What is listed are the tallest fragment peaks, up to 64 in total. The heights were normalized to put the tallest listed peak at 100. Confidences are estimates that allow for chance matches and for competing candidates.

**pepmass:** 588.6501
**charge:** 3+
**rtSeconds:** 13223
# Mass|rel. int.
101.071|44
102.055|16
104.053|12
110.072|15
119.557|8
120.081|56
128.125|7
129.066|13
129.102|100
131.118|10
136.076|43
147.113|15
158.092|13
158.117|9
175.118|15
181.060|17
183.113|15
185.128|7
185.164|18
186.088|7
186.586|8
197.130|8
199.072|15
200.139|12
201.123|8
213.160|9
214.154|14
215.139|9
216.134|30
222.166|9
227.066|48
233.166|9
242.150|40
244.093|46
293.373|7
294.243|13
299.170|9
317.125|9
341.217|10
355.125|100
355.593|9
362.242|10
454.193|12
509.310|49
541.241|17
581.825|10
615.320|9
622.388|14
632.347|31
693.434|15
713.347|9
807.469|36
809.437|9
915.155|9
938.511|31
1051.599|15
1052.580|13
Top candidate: EDQVIQLMNAIFSKK (prob. 99%)
Mods: none; Chemical formula: C78H130N20O24S; Monoisotopic mass: 1762.9288 Da; Error: -0.2 ppm; Matched intensity: 54%
Identified fragments: Q immonium = 101.071, a1 = 102.055, M immonium = 104.053, F immonium = 120.081, y1-18 = 129.102, y1 = 147.113, b2-18 = 227.066, int(NAI) = 299.170, int(QVI) = 341.217, b3-18 = 355.125, y3 = 362.242, b4-18 = 454.193, y4 = 509.310, y10-17^2+ = 581.825, y5 = 622.388, y6 = 693.434, b6 = 713.347, y7 = 807.469, y14-17^2+ = 809.437, y8 = 938.511, y9 = 1051.599

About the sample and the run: The sample under study is from Homo sapiens. Sample conditions: material: primary fibroblasts; treatment: interleukin 1-beta; extract: cytoplasmic fraction; method: Q Exactive, data-dependent, label-free. For digestion, trypsin was used. The fragmentation method was HCD.